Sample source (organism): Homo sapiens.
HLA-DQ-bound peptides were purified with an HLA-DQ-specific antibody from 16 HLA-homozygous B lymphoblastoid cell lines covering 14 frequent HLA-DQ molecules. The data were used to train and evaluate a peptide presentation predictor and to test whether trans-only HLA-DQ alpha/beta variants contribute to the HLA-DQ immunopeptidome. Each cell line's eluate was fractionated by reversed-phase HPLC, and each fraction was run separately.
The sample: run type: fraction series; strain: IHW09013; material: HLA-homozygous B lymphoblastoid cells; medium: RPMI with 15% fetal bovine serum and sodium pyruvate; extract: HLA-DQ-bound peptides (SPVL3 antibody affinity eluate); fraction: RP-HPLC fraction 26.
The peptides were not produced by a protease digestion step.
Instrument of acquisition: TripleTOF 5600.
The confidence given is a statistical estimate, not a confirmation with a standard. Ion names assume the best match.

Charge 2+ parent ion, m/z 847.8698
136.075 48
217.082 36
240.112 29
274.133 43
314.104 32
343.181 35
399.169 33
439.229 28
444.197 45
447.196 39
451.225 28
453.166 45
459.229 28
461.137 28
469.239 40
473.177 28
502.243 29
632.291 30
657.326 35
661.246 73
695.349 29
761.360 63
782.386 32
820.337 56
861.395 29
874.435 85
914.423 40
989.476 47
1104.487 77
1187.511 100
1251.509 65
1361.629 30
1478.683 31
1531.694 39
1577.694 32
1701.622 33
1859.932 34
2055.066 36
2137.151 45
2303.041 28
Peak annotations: 632.29 is y6 | 761.36 is y7 +E | 874.44 is y8 +I | 989.48 is y9 +D | 1104.49 is y10 +D | 1251.51 is y11 +M(ox) | 1478.68 is y13 +NL | 217.08 is b2 +TD | 444.20 is b4 +NL | 695.35 is b12 2+ | 1187.51 is y11-CH4SO | 314.10 is b3-NH3
Possible peptides:
1) TDNLM(ox)DDIERAVDDG | 99%
Modified residues: oxidation on M5
Monoisotopic mass: 1693.7101 Da
Mass error: +8.8 ppm
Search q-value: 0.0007
Source protein: T-complex protein 1 subunit theta (CCT8, P50990)
Location: 381-395
Residues the ladder does not order: T1-D2, N3-L4, R10-V12, D13-G15